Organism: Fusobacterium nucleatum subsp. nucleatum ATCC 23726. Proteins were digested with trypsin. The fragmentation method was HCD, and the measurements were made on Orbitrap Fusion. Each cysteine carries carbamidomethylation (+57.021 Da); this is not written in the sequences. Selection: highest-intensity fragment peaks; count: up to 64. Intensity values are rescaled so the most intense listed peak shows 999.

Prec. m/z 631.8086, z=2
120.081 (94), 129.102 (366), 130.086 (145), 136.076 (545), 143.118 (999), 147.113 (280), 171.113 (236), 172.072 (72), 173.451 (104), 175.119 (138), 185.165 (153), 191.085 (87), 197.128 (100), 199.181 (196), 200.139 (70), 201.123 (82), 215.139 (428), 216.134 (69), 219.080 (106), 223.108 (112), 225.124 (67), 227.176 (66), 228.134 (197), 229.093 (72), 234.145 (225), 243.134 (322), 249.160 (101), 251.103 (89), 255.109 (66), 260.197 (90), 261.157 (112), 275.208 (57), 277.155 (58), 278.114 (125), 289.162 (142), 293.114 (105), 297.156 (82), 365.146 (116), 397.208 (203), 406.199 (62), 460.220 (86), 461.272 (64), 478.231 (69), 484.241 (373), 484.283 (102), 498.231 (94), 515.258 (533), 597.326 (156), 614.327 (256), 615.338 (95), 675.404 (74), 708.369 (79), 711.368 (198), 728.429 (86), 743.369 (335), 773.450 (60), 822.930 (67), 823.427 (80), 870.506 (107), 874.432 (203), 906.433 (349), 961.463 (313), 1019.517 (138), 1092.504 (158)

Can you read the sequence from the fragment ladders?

Neutral precursor mass: 1261.603 Da, from m/z 631.8086 at charge 2+.

Here is the y series, read from the C-terminus and starting from water plus a proton (19.018):
y1 147.113: +128.095 = K
y2 234.145: +87.032 = S
y3 397.208: +163.063 = Y
y4 484.241: +87.033 = S
y5 597.326: +113.085 = L/I
y6 711.368: +114.042 = N
y7 874.432: +163.064 = Y
y8 961.463: +87.031 = S
y9 1092.504: +131.041 = M
End of the y ladder to MH+: 170.11 = possibly A + V, or G + L/I (order not shown)

Result: <170.11>MSYNLSYSK, incomplete where a mass is shown. Mass does not tell L from I, so L stands for either.

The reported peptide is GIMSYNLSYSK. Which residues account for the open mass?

Gap 170.11 -> GI (170.106)
Whole peptide: calculated 1261.601 Da, measured 1261.603.

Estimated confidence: 0.99
Ions assigned: 129.102 y1-H2O | 130.086 y1-NH3 | 136.076 imm Y | 143.118 a2 | 147.113 y1 | 171.113 b2 | 216.134 y2-H2O | 234.145 y2 | 365.146 int SYN | 397.208 y3 | 478.231 int SYNL | 484.241 y4 | 597.326 y5 | 711.368 y6 | 874.432 y7 | 961.463 y8 | 1092.504 y9